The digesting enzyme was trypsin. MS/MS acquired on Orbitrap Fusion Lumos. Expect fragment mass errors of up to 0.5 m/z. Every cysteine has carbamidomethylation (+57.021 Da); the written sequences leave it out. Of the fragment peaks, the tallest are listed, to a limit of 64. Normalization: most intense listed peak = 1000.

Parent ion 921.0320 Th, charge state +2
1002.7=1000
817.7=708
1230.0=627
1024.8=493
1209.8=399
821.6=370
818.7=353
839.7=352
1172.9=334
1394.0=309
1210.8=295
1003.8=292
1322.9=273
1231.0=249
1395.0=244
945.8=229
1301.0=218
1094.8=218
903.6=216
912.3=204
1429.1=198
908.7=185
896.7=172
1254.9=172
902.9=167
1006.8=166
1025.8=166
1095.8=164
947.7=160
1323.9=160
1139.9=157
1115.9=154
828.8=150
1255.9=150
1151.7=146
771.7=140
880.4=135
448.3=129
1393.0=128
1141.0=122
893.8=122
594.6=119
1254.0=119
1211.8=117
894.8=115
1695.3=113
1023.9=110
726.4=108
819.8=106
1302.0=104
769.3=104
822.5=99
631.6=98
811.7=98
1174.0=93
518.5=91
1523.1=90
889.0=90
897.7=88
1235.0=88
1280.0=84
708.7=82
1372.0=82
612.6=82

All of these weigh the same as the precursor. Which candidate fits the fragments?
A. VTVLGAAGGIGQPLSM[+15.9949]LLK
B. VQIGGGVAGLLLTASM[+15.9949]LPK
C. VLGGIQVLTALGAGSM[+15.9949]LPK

Select A (VTVLGAAGGIGQPLSM[+15.9949]LLK). How many b and y ions match? 17 for A, 2 for B and 2 for C.

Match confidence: secure, 99%
Peak annotations: b7-H2O 594.6 | b7 612.6 | b9-H2O 708.7 | y16++ 771.7 | a10 811.7 | y7 817.7 | y7 isotope 818.7 | b10 839.7 | b11 896.7 | b11 isotope 897.7 | precursor-H2O++ 912.3 | y8 945.8 | y9 1002.7 | y9 isotope 1003.8 | b12-H2O 1006.8 | b12 1024.8 | b12 isotope 1025.8 | y10 1115.9 | y11 1172.9 | y11 isotope 1174.0 | y12 1230.0 | y12 isotope 1231.0 | b14 1235.0 | y13 1301.0 | y13 isotope 1302.0 | y14 1372.0 | y15 1429.1